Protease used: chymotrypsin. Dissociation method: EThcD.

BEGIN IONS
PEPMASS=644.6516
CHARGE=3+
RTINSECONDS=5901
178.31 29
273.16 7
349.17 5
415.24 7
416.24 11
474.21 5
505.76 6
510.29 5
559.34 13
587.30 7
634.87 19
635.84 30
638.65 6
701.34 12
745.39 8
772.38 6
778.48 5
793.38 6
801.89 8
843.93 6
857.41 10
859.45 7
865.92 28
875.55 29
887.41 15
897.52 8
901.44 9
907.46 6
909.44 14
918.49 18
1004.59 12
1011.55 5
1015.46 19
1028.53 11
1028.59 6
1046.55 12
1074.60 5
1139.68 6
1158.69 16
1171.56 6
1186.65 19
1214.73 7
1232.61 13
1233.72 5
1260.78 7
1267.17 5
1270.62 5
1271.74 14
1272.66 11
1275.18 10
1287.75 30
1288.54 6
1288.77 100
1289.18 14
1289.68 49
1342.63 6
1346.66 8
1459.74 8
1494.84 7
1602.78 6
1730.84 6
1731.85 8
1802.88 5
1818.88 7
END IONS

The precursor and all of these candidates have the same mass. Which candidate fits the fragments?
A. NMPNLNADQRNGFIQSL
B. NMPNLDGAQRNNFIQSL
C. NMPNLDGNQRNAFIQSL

The peptide is NMPNLNADQRNGFIQSL (A). Count the b, y, c and z ions that match: 21 for A, 14 for B and 14 for C.

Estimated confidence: secure, 99%
Peak labels: 843.93 = y_15 2+ | 918.49 = z_8 | 1046.55 = z_9 | 1232.61 = z_11 | 1346.66 = z_12 | 1459.74 = z_13 | 901.44 = z_16 2+ | 793.38 = b_14 2+ | 857.41 = b_15 2+ | 474.21 = c_4 | 587.30 = c_5 | 701.34 = c_6 | 772.38 = c_7 | 887.41 = c_8 | 1015.46 = c_9 | 1171.56 = c_10 | 1342.63 = c_12 | 1602.78 = c_14 | 801.89 = c_14 2+ | 1730.84 = c_15 | 865.92 = c_15 2+ | 1802.88 = z_16+H | 638.65 = precursor-H2O 3+ | 1731.85 = c_15 iso1